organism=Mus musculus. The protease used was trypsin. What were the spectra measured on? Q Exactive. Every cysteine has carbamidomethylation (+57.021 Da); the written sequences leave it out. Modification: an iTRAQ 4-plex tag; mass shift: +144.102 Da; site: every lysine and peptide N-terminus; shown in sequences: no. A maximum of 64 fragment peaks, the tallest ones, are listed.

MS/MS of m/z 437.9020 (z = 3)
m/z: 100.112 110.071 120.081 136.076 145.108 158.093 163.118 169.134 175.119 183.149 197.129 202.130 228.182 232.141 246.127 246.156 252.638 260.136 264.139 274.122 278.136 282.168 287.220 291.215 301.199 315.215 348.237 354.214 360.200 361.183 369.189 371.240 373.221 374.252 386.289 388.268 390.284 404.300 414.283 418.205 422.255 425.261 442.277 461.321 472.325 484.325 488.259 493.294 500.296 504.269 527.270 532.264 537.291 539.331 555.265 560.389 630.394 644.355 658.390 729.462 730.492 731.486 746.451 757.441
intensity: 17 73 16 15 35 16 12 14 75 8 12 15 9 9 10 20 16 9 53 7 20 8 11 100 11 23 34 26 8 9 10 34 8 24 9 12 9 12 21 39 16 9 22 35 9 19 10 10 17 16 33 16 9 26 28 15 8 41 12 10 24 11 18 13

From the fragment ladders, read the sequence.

The neutral mass of the precursor (m/z 437.9020, 3+) is 1310.684 Da.

The y series goes from the C-terminus, and its starting value is water plus a proton (19.018):
y1 175.119: +156.101 = R
y3 371.240: +196.121 = a mass that would fit P + V
y4 484.325: +113.085 = L/I
y5 644.355: +160.030 = C(+57.02)
y6 757.441: +113.086 = L/I
From the last y ion to the whole peptide (MH+): 554.25 = a stretch of undetermined residues

Stepping through the b ions from the N-terminus, beginning from a proton (1.007):
b1 232.141: +231.134 = S with the terminal +144.10
b2 361.183: +129.042 = E
b3 418.205: +57.022 = G
b4 555.265: +137.060 = H

Combined: SEGHLCL{196.121}R. These steps give only the mass of each gap. Any L could be I.

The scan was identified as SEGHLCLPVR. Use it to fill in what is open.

The gap of 196.121 is PV, calculated 196.121.
Whole peptide: calculated 1310.689 Da, measured 1310.684.

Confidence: firm
Labelled peaks:
ion	m/z
H immonium	110.071
whole tag	145.108
y1-NH3	158.093
y1	175.119
b1	232.141
b4²⁺	278.136
y3-NH3	354.214
b2	361.183
y3	371.240
b3	418.205
y4	484.325
a4	527.270
b4	555.265
y5	644.355
y6	757.441